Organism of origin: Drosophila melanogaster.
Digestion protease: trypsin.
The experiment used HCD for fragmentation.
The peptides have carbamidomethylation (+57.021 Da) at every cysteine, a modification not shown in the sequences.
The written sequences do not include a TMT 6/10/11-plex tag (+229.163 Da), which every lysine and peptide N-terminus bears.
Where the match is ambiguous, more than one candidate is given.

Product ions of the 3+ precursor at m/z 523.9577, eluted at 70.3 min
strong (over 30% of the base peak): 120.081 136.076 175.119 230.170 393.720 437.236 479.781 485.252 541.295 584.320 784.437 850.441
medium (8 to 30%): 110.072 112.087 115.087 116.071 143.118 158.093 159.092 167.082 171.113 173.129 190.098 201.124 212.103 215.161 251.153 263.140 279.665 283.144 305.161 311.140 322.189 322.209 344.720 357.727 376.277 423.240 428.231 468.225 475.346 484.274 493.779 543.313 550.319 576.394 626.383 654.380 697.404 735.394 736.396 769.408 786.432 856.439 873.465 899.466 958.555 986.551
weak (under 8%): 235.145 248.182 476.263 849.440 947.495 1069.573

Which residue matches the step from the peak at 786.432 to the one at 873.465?
A difference of 87.033 is observed; it matches serine (S), residue mass 87.032.

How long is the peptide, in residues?
Its length is 11 residues.

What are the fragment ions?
{"y(1)": 175.119, "y(2)": 322.189, "y(3)": 485.252, "y(4)": 584.320, "y(5)": 697.404, "y(6)": 784.437, "y(7)": 899.466, "y(9)": 1069.573, "b(2)++": 251.153, "b(3)++": 279.665, "b(5)": 786.432, "b(5)++": 393.720, "b(6)": 873.465, "b(6)++": 437.236, "b(7)": 986.551, "b(7)++": 493.779, "b(8)++": 543.313, "y(1)-NH3": 158.093, "y(2)-NH3": 305.161, "y(3)-NH3": 468.225, "b(2)-NH3": 484.274, "b(3)-NH3": 541.295, "b(4)-NH3": 654.380, "b(5)-NH3": 769.408, "b(6)-NH3": 856.439, "b(6)-H2O++": 428.231, "a(7)": 958.555, "int(GL-CO)": 143.118, "int(GL)": 171.113, "int(SI-CO)": 173.129, "int(SI)": 201.124, "int(VY-CO)": 235.145, "int(VY)": 263.140, "int(YF-CO)": 283.144, "int(YF)": 311.140, "imm(R-NH3)": 112.087, "imm(F)": 120.081, "imm(Y)": 136.076, "whole tag": 230.170}

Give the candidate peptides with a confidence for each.
RDGLDSIVYFR (secure)

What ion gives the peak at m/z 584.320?
m/z: 584.320 | Ion: y(4) | Description: the last 4 residues (VYFR), charge 1+